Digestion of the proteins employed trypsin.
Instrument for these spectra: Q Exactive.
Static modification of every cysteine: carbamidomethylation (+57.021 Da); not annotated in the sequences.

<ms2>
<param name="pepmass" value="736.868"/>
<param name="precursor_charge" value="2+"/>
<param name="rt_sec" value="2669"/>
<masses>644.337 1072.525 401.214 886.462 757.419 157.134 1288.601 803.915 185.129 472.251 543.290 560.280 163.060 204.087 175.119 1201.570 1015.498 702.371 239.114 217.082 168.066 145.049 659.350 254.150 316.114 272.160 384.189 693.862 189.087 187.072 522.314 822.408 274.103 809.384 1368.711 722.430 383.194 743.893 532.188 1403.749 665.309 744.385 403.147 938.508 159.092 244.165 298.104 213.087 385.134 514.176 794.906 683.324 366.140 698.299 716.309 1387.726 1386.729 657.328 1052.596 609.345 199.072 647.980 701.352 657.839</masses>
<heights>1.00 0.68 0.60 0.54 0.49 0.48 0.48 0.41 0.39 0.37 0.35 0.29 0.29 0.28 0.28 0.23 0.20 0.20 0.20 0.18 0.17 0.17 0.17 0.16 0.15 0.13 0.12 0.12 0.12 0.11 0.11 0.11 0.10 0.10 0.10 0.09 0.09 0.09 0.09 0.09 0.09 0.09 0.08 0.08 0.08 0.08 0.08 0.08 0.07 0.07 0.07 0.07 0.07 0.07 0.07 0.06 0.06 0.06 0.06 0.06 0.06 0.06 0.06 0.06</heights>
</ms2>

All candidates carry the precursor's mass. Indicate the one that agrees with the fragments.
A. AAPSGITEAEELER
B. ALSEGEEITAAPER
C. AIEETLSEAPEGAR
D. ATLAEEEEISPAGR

Choice B, ALSEGEEITAAPER. How many b and y ions match? 3 for A, 15 for B, 5 for C and 2 for D.

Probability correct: 99%
Peak annotations:
| m/z | ion |
|---|---|
| 157.134 | a2 |
| 175.119 | y1 |
| 185.129 | b2 |
| 187.072 | internal EG |
| 189.087 | internal SE-CO |
| 199.072 | internal SE-H2O |
| 217.082 | internal SE |
| 244.165 | a3 |
| 254.150 | b3-H2O |
| 272.160 | b3 |
| 274.103 | internal SEG |
| 298.104 | internal EGE-H2O |
| 316.114 | internal EGE |
| 383.194 | b4-H2O |
| 384.189 | y3-NH3 |
| 401.214 | y3 |
| 403.147 | internal SEGE |
| 472.251 | y4 |
| 543.290 | y5 |
| 644.337 | y6 |
| 698.299 | b7-H2O |
| 701.352 | y13(2+) |
| 716.309 | b7 |
| 757.419 | y7 |
| 886.462 | y8 |
| 1015.498 | y9 |
| 1072.525 | b11 |
| 1201.570 | y11 |
| 1288.601 | y12 |